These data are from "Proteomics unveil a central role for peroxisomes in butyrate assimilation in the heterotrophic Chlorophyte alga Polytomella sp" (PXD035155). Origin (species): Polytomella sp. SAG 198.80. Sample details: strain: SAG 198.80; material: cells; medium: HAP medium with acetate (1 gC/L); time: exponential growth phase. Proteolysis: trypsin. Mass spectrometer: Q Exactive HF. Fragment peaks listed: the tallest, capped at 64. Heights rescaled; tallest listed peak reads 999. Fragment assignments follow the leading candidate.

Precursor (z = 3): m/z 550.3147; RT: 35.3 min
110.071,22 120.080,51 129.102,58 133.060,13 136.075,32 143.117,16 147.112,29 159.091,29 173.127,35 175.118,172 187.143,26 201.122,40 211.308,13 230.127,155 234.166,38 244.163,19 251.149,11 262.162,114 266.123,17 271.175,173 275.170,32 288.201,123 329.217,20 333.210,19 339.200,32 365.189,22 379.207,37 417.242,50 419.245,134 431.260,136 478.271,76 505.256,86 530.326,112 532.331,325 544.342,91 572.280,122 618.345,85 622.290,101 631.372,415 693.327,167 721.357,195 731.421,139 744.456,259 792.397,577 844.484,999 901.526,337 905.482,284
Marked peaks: y1 +K at 147.112 | y2 +Q at 275.170 | y4 +GV at 431.260 | y5 +L at 544.342 | y6 +S at 631.372 | y7 +L at 744.456 | b4 at 365.189 | b5 +L at 478.271 | b7 +QD at 721.357 | b8 +A at 792.397 | b9 +L at 905.482 | y1-H2O at 129.102 | a2 at 143.117 | int AGH at 266.123 | int HLQ at 379.207 | immonium H at 110.071
Ranked matches:
#1 VAGHLQDALLSLGVQK (0.99)
Modifications: none
Theoretical neutral mass: 1647.9308 Da
Mass error: -5.2 ppm
Matched intensity: 38%
Bonds covered: 10 of 15
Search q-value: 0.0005
Protein: Group 1 truncated hemoglobin (PPAR00522_LOCUS21162, A0A7S0VKG0)
Location: 236-251
Observed mass: 1647.922 Da
Order not shown by the fragments: V1-H4, Q6-D7, G13-V14